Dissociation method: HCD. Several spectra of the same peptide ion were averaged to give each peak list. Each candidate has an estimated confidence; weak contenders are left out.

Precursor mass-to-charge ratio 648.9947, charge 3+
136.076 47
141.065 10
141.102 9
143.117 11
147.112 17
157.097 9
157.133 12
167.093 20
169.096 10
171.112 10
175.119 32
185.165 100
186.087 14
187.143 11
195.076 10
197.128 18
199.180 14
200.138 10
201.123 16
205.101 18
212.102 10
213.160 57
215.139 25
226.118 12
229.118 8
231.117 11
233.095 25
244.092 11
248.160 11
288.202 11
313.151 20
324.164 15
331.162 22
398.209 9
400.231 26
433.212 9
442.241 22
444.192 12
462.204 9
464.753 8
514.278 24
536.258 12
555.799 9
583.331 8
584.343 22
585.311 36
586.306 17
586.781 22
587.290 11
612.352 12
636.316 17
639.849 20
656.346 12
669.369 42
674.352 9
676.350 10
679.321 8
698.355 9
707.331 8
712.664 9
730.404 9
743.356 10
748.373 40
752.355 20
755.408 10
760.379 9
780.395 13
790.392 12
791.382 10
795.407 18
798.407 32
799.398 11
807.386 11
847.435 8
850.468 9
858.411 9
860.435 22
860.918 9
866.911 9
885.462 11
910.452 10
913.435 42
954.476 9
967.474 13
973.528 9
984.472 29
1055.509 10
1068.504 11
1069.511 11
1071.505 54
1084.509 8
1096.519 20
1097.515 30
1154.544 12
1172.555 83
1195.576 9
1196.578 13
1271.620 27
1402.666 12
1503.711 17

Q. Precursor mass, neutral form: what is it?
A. The expression (m/z − 1.00728) × 3 evaluates to 1943.962 Da.

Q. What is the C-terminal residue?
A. The residue is lysine (K).

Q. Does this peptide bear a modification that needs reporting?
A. Yes. Modification list: carbamidomethylation on H16.

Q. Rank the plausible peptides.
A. VLTQTMVTSADEGGLH(cam)TK - 99%

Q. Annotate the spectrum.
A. int. GL-CO = 143.117, y1 = 147.112, int. GL = 171.112, a2 = 185.165, int. LT-CO = 187.143, int. LT-H2O = 197.128, int. VT = 201.123, int. TM-CO = 205.101, b2 = 213.160, int. LT = 215.139, int. MV = 231.117, int. TM = 233.095, int. EGG = 244.092, y2 = 248.160, int. TQT-H2O = 313.151, int. TQT = 331.162, int. TMVT = 433.212, y3 = 442.241, int. TQTM = 462.204, y10++ = 536.258, y11++ = 586.781, y11++ 13C = 587.290, y5 = 612.352, y12++ = 636.316, b6-H2O = 656.346, y6 = 669.369, b6 = 674.352, y14-H2O++ = 743.356, y14++ = 752.355, b7-H2O = 755.408, y7-H2O = 780.395, y7 = 798.407, y7 13C = 799.398, y15-H2O++ = 807.386, y16++ = 866.911, y8 = 913.435, y9 = 984.472, y10 = 1071.505, y11-H2O = 1154.544, y11 = 1172.555, y12 = 1271.620, y13 = 1402.666

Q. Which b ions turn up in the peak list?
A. b2 and b6.